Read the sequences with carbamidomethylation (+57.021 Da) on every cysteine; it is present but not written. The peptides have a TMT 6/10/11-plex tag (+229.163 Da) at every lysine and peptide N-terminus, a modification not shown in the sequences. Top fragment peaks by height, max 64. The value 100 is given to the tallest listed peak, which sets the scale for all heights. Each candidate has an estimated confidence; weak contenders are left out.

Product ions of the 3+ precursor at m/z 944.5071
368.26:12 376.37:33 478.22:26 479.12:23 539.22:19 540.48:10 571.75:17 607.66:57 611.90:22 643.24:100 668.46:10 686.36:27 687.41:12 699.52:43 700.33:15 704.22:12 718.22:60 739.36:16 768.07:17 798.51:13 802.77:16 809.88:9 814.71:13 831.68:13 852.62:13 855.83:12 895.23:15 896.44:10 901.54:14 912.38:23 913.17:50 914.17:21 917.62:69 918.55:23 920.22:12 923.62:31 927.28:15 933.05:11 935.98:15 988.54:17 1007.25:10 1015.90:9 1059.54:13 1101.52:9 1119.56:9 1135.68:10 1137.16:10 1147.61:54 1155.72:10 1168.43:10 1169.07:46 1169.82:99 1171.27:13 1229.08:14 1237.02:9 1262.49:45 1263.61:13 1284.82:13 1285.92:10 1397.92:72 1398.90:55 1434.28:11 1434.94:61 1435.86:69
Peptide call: QYGPLEPAGAAIPTTFSSQFYK
Posterior probability: 0.99
PTMs: only the fixed ones; Elemental formula: C127[13C]8H201N27[15N]2O37; Calculated mass: 2830.4947 Da; Precursor mass error: +1.7 ppm; Backbone bonds with an ion: 12 of 21; Measured neutral mass: 2830.499 Da
What each peak is: y1 = 376.37, y2 = 539.22, b10++ = 607.66, b11++ = 643.24, y3-H2O = 668.46, y3 = 686.36, y3 M+1 = 687.41, b12++ = 699.52, y10++ = 718.22, b14++ = 798.51, y12++ = 809.88, y4 = 814.71, y5 = 901.54, b6 = 917.62, b6 M+1 = 918.55, y6 = 988.54, y7 = 1135.68, b11 = 1284.82, b11 M+1 = 1285.92, b12 = 1397.92, b12 M+1 = 1398.90, y10 = 1434.94

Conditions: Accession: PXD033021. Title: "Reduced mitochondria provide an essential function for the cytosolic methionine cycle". Species sampled: Paratrimastix pyriformis. The sample: material: cells; tmt channels: differential centrifugation subcellular fractions (LOPIT). The peptides result from digestion with trypsin. Mass spectrometer Orbitrap Fusion, fragmentation CID. The fragment scans are low resolution (about ±0.5 m/z).